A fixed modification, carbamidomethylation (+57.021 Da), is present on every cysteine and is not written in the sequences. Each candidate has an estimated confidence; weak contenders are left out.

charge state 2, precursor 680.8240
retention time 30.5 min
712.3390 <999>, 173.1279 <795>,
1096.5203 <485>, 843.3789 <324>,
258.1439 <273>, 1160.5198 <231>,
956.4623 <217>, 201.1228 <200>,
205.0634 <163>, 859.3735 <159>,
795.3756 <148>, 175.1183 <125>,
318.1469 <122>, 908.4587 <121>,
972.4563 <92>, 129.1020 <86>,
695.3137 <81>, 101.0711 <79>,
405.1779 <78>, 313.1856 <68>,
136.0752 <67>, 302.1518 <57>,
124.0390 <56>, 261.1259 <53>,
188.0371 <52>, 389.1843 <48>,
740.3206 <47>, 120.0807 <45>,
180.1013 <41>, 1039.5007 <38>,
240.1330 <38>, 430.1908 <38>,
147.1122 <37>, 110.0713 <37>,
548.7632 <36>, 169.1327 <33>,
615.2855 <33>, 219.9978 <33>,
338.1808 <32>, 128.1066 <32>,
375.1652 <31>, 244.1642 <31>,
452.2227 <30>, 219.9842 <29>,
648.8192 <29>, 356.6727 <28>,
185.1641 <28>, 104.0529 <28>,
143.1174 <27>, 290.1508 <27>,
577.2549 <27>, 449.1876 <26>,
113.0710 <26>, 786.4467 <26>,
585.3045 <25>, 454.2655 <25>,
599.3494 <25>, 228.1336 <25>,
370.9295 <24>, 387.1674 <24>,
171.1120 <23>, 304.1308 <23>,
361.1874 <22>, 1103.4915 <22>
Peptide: TVGMIM[Oxidation]PYNYR (toss-up, 50%) or TVGM[Oxidation]IMPYNYR (toss-up, 45%)
Precursor neutral mass: 1359.633 Da
What each peak is under the best match:
104.0529	imm. M
136.0752	imm. Y
173.1279	a2
175.1183	y1
201.1228	b2
240.1330	b3-H2O
258.1439	b3
261.1259	int. IM[Oxidation]
302.1518	int. GMI
338.1808	y2
356.6727	y5++
361.1874	a4
375.1652	int. PYN
389.1843	b4
430.1908	y6++
449.1876	int. GMIM[Oxidation]
452.2227	y3
585.3045	b6-CH4SO
615.2855	y4
648.8192	precursor-CH4SO++
695.3137	y5-NH3
712.3390	y5
795.3756	y6-CH4SO
859.3735	y6
908.4587	y7-CH4SO
972.4563	y7
1039.5007	y8-CH4SO
1096.5203	y9-CH4SO
1103.4915	y8
1160.5198	y9

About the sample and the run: Recorded for this sample: organism: Homo sapiens; material: ancient dental calculus; protein fraction: insoluble (GuHCl). Proteins were proteolysed with trypsin.